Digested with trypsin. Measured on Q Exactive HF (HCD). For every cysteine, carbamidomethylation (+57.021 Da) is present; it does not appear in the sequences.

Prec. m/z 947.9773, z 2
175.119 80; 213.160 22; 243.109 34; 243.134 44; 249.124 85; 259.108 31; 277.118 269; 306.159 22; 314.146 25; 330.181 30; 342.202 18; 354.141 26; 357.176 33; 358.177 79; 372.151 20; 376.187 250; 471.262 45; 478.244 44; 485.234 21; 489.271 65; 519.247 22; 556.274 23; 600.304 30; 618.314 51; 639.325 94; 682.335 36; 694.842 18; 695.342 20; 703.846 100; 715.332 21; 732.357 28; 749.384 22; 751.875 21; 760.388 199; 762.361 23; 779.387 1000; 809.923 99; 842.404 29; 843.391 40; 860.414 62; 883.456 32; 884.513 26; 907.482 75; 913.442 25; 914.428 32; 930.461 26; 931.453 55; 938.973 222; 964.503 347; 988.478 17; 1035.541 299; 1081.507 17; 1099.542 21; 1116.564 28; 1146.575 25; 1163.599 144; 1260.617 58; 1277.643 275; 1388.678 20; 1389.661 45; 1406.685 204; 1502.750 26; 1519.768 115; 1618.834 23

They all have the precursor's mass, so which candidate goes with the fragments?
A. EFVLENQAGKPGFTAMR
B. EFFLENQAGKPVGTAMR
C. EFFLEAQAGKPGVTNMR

Choice A (EFVLENQAGKPGFTAMR).

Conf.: 99%
Matched peaks: 175.119 is y1+, 213.160 is int(VL), 243.109 is int(NQ), 243.134 is int(LE), 249.124 is a2+, 259.108 is b2-H2O+, 277.118 is b2+, 306.159 is y2+, 314.146 is int(NQA), 342.202 is int(VLE), 354.141 is int(ENQ-H2O), 357.176 is int(LEN), 358.177 is b3-H2O+, 372.151 is int(ENQ), 376.187 is b3+, 471.262 is b4-H2O+, 478.244 is y4+, 485.234 is int(LENQ), 489.271 is b4+, 600.304 is b5-H2O+, 618.314 is b5+, 639.325 is y12++, 682.335 is y6+, 694.842 is y13-H2O++, 695.342 is y13-H2O++ isotope, 703.846 is y13++, 715.332 is b6-NH3+, 732.357 is b6+, 751.875 is y14-NH3++, 760.388 is y14++, 762.361 is y7-NH3+, 779.387 is y7+, 809.923 is y15++, 842.404 is b7-H2O+, 843.391 is b7-NH3+, 860.414 is b7+, 883.456 is y16++, 907.482 is y8+, 913.442 is b8-H2O+, 914.428 is b8-NH3+, 931.453 is b8+, 938.973 is parent-H2O++, 964.503 is y9+, 988.478 is b9+, 1035.541 is y10+, 1099.542 is b10-NH3+, 1116.564 is b10+, 1146.575 is y11-NH3+, 1163.599 is y11+, 1260.617 is y12-NH3+, 1277.643 is y12+, 1388.678 is y13-H2O+, 1389.661 is y13-NH3+, 1406.685 is y13+, 1502.750 is y14-NH3+, 1519.768 is y14+, 1618.834 is y15+